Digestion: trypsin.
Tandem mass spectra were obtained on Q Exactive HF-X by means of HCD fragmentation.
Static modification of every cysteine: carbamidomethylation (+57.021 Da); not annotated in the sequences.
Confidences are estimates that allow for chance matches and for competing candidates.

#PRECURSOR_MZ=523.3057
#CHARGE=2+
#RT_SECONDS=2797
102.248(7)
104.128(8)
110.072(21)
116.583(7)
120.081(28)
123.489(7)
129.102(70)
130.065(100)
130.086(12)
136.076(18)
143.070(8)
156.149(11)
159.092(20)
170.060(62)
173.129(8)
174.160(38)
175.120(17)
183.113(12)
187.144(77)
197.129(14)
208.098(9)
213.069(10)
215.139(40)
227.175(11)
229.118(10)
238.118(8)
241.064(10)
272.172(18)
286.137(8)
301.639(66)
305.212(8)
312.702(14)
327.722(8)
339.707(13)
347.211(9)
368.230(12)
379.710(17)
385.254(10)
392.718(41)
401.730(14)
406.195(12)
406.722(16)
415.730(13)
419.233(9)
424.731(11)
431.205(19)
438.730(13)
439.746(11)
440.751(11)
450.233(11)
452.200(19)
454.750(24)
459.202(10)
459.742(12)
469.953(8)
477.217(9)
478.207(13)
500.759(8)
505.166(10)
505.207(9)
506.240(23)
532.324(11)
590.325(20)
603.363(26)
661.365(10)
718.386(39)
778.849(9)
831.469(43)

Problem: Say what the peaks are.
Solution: 175.120 y1 | 385.254 y3 | 532.324 y4 | 603.363 y5 | 718.386 y6 | 831.469 y7 | 215.139 b2 | 661.365 b6 | 368.230 y3-NH3 | 197.129 b2-H2O | 187.144 a2 | 120.081 Imm-F

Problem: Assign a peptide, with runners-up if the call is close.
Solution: TLIDAFPLR (confidence 99%)

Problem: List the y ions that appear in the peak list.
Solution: y1, y3, y4, y5, y6 and y7.

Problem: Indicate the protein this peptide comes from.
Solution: Sushi repeat-containing protein SRPX isoform X1 (srpx.S, A0A8J1MEA1), residues 463 to 471 (shared; other genes: 2).

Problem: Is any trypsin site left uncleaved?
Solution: No missed sites.